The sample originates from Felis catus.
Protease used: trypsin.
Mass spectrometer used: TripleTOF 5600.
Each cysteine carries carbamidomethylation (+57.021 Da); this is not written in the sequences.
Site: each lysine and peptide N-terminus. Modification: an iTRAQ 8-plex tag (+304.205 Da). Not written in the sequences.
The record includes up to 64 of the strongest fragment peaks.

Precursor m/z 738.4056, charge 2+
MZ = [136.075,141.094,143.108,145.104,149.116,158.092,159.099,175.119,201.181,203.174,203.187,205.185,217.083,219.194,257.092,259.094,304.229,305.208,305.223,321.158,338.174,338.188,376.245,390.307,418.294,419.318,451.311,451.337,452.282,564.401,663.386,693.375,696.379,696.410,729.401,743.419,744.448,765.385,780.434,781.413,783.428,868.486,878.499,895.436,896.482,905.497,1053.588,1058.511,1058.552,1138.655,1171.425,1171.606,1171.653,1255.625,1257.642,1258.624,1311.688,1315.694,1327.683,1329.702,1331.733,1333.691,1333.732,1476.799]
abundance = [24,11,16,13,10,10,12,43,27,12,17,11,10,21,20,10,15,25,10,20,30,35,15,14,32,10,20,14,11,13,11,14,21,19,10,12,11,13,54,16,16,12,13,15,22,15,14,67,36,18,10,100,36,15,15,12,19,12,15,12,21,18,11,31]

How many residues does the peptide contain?
9 residues.

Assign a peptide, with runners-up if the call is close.
LYDSLLEYR
Match probability: 99%

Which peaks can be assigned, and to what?
136.075 imm. Y
158.092 y1-NH3
175.119 y1
321.158 y2-NH3
338.188 y2
390.307 a1
418.294 b1
696.379 b3
729.401 prec-H2O(2+)
780.434 y6
783.428 b4
878.499 b5-H2O
895.436 y7
1058.511 y8

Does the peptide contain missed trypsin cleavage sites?
None.

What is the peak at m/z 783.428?
What appears at m/z 783.428 is b4, namely the first 4 residues (LYDS), charge 1+.

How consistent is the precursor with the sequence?
The theoretical m/z is 738.4060, which gives an error of -0.5 ppm.